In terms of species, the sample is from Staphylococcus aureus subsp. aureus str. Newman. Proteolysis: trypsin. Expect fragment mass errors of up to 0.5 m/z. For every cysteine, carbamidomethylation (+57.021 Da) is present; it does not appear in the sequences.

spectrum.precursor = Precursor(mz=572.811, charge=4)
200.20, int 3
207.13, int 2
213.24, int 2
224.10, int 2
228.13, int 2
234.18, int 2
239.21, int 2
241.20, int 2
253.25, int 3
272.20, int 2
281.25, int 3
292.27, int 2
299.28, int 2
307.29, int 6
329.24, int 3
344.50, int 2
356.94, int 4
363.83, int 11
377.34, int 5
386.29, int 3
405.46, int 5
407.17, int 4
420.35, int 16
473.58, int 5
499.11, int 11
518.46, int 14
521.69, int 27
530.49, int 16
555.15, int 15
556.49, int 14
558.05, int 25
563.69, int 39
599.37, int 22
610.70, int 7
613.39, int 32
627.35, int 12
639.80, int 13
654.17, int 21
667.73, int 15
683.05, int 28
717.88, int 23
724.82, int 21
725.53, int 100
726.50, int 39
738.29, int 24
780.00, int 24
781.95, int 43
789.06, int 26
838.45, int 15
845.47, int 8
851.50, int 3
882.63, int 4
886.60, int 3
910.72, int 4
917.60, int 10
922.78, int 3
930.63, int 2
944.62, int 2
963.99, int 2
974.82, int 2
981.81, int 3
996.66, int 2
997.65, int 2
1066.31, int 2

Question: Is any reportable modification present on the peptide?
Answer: Yes, the following: a heavy SILAC label on K11 and a heavy SILAC label on K21.

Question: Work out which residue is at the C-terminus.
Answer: It is lysine (K).

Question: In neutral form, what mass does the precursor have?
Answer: 2287.215 Da = 4 × (m/z − 1.00728).

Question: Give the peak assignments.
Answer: 329.24 -> y3 +SSK(+8); 599.37 -> y6 +AQA; 356.94 -> y7++ +L; 610.70 -> y12++; 667.73 -> y13++ +D; 725.53 -> y14++ +D; 781.95 -> y15++ +I; 521.69 -> y15+++; 838.45 -> y16++ +I; 717.88 -> y20+++; 613.39 -> b5; 307.29 -> b5++; 363.83 -> b6++ +I; 420.35 -> b7++ +I; 738.29 -> b13++; 789.06 -> b14++ +T; 845.47 -> b15++ +L; 654.17 -> b18+++ +AQA; 780.00 -> b14-H2O++; 386.29 -> a3

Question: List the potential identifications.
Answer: HIYAQIIDDNK(+8)GVTLAQASSK(+8) [high, 99%]

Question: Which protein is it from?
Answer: Large ribosomal subunit protein uL18 (rplR, A6QJ76), residues 39 to 59.